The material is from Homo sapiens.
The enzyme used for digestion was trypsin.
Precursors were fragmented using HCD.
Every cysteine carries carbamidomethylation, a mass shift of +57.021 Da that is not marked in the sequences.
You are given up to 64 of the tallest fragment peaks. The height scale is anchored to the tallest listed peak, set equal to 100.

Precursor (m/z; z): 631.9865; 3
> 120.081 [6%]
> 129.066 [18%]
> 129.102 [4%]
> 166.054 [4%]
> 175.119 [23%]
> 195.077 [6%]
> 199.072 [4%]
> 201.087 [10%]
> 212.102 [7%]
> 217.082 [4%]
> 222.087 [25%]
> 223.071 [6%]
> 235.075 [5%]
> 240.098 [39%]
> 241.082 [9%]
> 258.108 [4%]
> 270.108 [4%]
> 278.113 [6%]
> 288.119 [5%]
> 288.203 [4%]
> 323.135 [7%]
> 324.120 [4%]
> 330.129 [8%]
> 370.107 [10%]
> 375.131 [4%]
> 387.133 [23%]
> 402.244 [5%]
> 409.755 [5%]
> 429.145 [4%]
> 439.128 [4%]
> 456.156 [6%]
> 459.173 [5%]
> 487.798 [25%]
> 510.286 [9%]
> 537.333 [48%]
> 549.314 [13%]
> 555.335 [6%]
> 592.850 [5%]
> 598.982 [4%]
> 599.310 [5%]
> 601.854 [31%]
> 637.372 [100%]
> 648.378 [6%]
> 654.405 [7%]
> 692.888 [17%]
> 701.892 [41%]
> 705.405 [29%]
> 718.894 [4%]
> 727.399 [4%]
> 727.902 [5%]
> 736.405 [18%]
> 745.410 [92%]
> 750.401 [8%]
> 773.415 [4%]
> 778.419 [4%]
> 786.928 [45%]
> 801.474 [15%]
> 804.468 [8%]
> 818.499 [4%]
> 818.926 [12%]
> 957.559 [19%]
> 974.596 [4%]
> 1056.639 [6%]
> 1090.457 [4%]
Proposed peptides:
1. EQM(+15.99)SEAEVGVFVQRLR (confident)
Theoretical neutral mass: 1892.9414 Da | Precursor mass error: -2.0 ppm | Intensity explained: 74% | Backbone bonds with an ion: 10 of 15 | Observed mass: 1892.938 Da | Residues whose order the peaks leave open: E1-Q2, G9-V10, F11-R14
What each peak is:
175.12 y1
288.20 y2
818.50 y6
409.76 y6²⁺
974.60 y8
487.80 y8²⁺
537.33 y9²⁺
601.85 y10²⁺
637.37 y11²⁺
701.89 y12²⁺
745.41 y13²⁺
818.93 y14²⁺
258.11 b2
555.34 y4-NH3
654.41 y5-NH3
801.47 y6-NH3
957.56 y8-NH3
1056.64 y9-NH3
592.85 y10-H2O²⁺
692.89 y12-H2O²⁺
736.41 y13-H2O²⁺
786.93 y14-CH4SO²⁺
240.10 b2-H2O
241.08 b2-NH3
387.13 b3-H2O
199.07 SE-H2O internal
201.09 EA internal
217.08 SE internal
235.08 M(+15.99)S internal
270.11 SEA-H2O internal
288.12 SEA internal
330.13 EAE internal
120.08 F immonium